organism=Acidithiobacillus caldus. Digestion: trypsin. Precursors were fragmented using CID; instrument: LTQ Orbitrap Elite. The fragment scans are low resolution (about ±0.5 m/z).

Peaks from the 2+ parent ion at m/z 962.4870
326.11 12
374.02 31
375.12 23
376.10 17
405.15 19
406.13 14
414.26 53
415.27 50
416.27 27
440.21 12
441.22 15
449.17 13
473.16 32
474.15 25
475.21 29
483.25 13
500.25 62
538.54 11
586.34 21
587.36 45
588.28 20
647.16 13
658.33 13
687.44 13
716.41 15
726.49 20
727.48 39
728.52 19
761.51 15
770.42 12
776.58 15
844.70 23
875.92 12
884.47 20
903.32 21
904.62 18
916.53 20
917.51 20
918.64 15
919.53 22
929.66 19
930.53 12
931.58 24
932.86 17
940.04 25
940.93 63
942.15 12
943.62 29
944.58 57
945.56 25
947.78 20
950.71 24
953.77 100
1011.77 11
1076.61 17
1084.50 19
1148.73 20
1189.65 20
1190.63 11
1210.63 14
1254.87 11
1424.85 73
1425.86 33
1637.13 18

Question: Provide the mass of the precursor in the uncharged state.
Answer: 1922.959 Da, from (m/z − 1.00728) × 2.

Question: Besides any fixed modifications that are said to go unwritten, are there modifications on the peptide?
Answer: No, nothing to report.

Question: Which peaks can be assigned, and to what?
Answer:
y8 1011.77
y9 1148.73
y11 1424.85
y12^2 770.42
y14^2 884.47
b4 500.25
b6 776.58
b8 1076.61
b9 1189.65
b4-NH3 483.25
p-H2O^2 953.77
b9 iso1 1190.63
y11 iso1 1425.86

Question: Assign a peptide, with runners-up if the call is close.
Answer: RMPDYIHYITPQFSR, probability 98%